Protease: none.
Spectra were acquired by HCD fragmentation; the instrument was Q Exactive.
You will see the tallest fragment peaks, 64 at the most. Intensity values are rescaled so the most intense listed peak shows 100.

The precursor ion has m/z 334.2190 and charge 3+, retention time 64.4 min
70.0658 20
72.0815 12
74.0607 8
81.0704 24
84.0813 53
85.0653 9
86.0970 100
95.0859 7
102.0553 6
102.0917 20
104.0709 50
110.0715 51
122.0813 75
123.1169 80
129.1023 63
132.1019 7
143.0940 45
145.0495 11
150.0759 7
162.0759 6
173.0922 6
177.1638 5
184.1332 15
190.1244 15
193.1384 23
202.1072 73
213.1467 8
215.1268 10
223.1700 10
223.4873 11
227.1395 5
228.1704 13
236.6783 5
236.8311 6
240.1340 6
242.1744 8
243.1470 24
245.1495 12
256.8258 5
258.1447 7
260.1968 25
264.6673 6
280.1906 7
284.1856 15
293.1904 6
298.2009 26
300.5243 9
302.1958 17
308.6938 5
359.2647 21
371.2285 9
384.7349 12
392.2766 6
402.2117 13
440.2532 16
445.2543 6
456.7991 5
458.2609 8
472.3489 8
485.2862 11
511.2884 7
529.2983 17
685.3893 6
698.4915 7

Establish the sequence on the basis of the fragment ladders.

Neutral mass 999.635 Da (precursor m/z 334.2190, 3+).

y series, C-terminal end first, starting from the mass of water plus a proton (19.018):
y1 132.1019: +113.0841 = L/I
y2 260.1968: +128.0949 = K
y3 359.2647: +99.0679 = V
y4 472.3489: +113.0842 = L/I
What is left from the last y ion to MH+: 528.29 = a gap (residues unknown)

Start at 1.007 (a proton) and follow the b series from the N-terminus:
b2 258.1447: +257.1374 = tentatively E + K, or R + T, order unknown
b3 371.2285: +113.0838 = L/I
b4 458.2609: +87.0324 = S
b5 529.2983: +71.0374 = A

Result: [257.1374]LSALVKL, incomplete where a mass is shown. Read L as L or I.

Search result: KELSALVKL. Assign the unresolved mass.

KE weighs 257.138, for the gap of 257.1374.
Peptide mass: 999.633 Da (calculated).

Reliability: 99%
Peak identities:
ion	m/z
y(1)	132.1019
y(2)	260.1968
y(3)	359.2647
y(4)	472.3489
y(4)(2+)	236.6783
b(2)	258.1447
b(3)	371.2285
b(4)	458.2609
b(5)	529.2983
b(2)-H2O	240.1340
b(4)-H2O	440.2532
b(5)-H2O	511.2884
immonium V	72.0815
immonium K-NH3	84.0813
immonium L/I	86.0970
immonium E	102.0553